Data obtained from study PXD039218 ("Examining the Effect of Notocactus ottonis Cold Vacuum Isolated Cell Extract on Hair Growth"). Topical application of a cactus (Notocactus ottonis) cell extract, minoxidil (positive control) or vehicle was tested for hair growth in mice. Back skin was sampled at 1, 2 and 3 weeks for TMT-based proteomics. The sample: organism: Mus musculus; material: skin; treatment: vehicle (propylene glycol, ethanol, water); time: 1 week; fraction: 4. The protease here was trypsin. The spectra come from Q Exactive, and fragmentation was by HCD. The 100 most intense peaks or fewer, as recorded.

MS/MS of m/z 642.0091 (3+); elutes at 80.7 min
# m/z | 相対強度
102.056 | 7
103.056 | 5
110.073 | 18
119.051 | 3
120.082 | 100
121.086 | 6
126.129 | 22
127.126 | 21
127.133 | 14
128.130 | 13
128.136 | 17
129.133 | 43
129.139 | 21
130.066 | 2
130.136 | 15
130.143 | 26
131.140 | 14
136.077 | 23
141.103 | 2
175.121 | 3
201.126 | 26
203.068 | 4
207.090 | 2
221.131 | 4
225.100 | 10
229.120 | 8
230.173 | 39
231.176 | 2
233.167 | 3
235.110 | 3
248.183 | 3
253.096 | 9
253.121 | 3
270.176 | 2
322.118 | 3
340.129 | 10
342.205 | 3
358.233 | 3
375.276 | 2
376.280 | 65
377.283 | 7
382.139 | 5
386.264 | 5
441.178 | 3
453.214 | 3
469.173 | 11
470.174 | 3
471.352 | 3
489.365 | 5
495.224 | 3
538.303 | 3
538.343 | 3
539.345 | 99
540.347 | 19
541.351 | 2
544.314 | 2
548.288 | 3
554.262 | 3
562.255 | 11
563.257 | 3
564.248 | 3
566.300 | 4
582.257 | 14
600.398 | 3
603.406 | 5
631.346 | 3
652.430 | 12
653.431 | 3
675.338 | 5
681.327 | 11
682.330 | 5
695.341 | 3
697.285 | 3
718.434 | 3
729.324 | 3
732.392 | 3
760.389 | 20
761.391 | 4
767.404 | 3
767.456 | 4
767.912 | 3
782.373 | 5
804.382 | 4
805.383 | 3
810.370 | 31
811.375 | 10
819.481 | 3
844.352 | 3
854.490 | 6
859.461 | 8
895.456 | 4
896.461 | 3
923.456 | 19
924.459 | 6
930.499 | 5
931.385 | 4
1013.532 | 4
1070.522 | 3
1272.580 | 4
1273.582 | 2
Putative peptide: DLISHDELFSDIYK(tmt)
Assignment confidence: 99%
Modifications: a TMT 6/10/11-plex tag on K14
Chemical formula: C85[13C]4H135N18[15N]O28
Theoretical neutral mass: 1922.9828 Da
Precursor error: +11.7 ppm
Matched intensity: 82%
Backbone bonds with an ion: 11 of 13
Observed mass: 1923.005 Da
Order taken from the database: D1-L2, S4-H5
Annotation: 376.280 is y1, 539.345 is y2, 270.176 is y2^2+, 652.430 is y3, 767.456 is y4, 854.490 is y5, 229.120 is b2, 342.205 is b3, 566.300 is b5, 681.327 is b6, 810.370 is b7, 923.456 is b8, 1070.522 is b9, 1272.580 is b11, 548.288 is b5-18, 201.126 is a2, 538.303 is a5, 782.373 is a7, 895.456 is a8, 203.068 is int. SD, 207.090 is int. SH-18, 225.100 is int. SH, 235.110 is int. FS, 253.096 is int. HD, 322.118 is int. SHD-18, 340.129 is int. SHD, 382.139 is int. HDE, 453.214 is int. ISHD, 469.173 is int. SHDE, 495.224 is int. HDEL, 102.056 is E immonium, 110.073 is H immonium, 120.082 is F immonium, 136.077 is Y immonium, 230.173 is cleaved tag, 126.129 is tag reporter, 127.126 is tag reporter, 127.133 is tag reporter, 128.130 is tag reporter, 128.136 is tag reporter, 129.133 is tag reporter, 129.139 is tag reporter, 130.136 is tag reporter, 130.143 is tag reporter, 131.140 is tag reporter, 121.086 is F immonium iso1, 231.176 is cleaved tag iso1, 377.283 is y1 iso1, 470.174 is int. SHDE iso1, 540.347 is y2 iso1, 541.351 is y2 iso2, 653.431 is y3 iso1, 682.330 is b6 iso1, 811.375 is b7 iso1, 896.461 is a8 iso1, 924.459 is b8 iso1, 1273.582 is b11 iso1